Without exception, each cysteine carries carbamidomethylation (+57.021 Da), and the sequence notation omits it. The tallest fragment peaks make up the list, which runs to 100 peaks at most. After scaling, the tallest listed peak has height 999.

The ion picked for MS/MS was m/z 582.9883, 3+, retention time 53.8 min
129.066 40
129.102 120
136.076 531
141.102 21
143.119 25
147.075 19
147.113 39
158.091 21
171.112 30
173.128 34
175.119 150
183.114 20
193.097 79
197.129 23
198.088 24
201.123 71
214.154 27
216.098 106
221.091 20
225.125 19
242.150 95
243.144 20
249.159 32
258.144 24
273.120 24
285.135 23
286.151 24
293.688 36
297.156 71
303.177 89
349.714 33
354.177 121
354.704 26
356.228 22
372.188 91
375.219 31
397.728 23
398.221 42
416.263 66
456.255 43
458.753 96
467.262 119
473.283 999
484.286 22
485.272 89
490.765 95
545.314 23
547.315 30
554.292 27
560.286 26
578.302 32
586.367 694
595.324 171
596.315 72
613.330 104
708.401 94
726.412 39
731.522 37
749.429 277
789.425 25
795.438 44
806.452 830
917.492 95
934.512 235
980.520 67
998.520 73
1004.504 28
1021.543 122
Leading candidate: EK(gg)IQLSQGYLGLQR [near certain]
Mods: a diglycine remnant of ubiquitin on K2 | Elemental formula: C76H127N23O24 | Theoretical neutral mass: 1745.9424 Da | Error: +0.4 ppm | Cleavages seen: 12 of 13 | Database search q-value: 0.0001 | Species: Mus musculus
Ion assignments:
136.076	immonium Y
143.119	internal LG-CO
158.091	y1-NH3
171.112	internal LG
173.128	internal LS-CO
175.119	y1
183.114	internal LS-H2O
193.097	internal GY-CO
198.088	internal SQ-H2O
201.123	internal LS
214.154	internal IQ-CO
216.098	internal SQ
221.091	internal GY
242.150	internal IQ
273.120	internal SQG
286.151	y2-NH3
293.688	y5++
303.177	y2
354.177	b2-H2O
354.704	b5-H2O++
356.228	internal K(gg)I
372.188	b2
375.219	y6++
398.221	b6-H2O++
416.263	y3
456.255	y4-NH3
467.262	b3-H2O
473.283	y4
484.286	internal K(gg)IQ
485.272	b3
490.765	b8-H2O++
586.367	y5
595.324	b4-H2O
613.330	b4
708.401	b5-H2O
726.412	b5
749.429	y6
789.425	y7-NH3
795.438	b6-H2O
806.452	y7
917.492	y8-NH3
934.512	y8
980.520	b8-H2O
998.520	b8
1021.543	y9

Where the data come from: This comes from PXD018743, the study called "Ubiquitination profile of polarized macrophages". Sample species: Mus musculus. Recorded for this sample: material: macrophages; treatment: lipopolysaccharide; extract: K-ε-GG ubiquitin remnant peptide enrichment. Proteolytic enzyme: trypsin. Instrument and fragmentation method: Q Exactive, HCD.